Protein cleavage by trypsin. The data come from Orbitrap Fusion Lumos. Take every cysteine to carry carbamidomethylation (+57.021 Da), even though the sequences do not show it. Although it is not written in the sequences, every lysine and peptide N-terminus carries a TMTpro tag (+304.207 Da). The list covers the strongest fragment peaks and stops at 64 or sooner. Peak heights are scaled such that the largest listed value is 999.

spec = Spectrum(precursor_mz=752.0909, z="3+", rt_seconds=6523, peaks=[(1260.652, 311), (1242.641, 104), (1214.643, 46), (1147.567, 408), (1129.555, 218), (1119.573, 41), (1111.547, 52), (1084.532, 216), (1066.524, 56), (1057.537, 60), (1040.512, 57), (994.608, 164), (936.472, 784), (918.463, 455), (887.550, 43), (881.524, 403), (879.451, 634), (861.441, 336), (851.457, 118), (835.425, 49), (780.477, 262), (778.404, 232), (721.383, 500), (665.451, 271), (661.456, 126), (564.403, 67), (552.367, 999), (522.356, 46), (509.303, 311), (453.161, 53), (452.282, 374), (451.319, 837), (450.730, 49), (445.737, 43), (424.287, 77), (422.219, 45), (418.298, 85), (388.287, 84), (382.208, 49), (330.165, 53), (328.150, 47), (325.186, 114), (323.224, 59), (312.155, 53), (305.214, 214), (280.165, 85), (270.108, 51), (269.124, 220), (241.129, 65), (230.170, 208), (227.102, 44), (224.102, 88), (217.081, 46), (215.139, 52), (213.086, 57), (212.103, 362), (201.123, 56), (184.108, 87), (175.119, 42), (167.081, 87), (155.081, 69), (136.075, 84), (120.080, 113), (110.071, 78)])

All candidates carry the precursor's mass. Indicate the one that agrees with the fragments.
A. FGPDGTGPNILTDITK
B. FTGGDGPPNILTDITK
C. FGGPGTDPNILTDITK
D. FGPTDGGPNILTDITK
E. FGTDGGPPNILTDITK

Choose A, FGPDGTGPNILTDITK. b and y ions matched to peaks: 14 for A, 11 for B, 11 for C, 12 for D and 11 for E.

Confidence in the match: high
Fragment matches:
m/z 451.319: y1 +K
m/z 552.367: y2 +T
m/z 665.451: y3 +I
m/z 780.477: y4 +D
m/z 881.524: y5 +T
m/z 994.608: y6 +L
m/z 452.282: b1 +F
m/z 509.303: b2 +G
m/z 721.383: b4 +PD
m/z 778.404: b5 +G
m/z 879.451: b6 +T
m/z 936.472: b7 +G
m/z 1147.567: b9 +PN
m/z 1260.652: b10 +I
m/z 861.441: b6-H2O
m/z 918.463: b7-H2O
m/z 1129.555: b9-H2O
m/z 1242.641: b10-H2O
m/z 424.287: a1
m/z 851.457: a6
m/z 1119.573: a9
m/z 155.081: int. GP
m/z 184.108: int. PN-CO
m/z 212.103: int. PN
m/z 213.086: int. PD
m/z 215.139: int. LT
m/z 217.081: int. TD
m/z 269.124: int. GPN
m/z 270.108: int. GPD
m/z 312.155: int. LTD-H2O
m/z 325.186: int. PNI
m/z 330.165: int. LTD
m/z 382.208: int. GPNI
m/z 120.080: immonium F
m/z 305.214: tag ion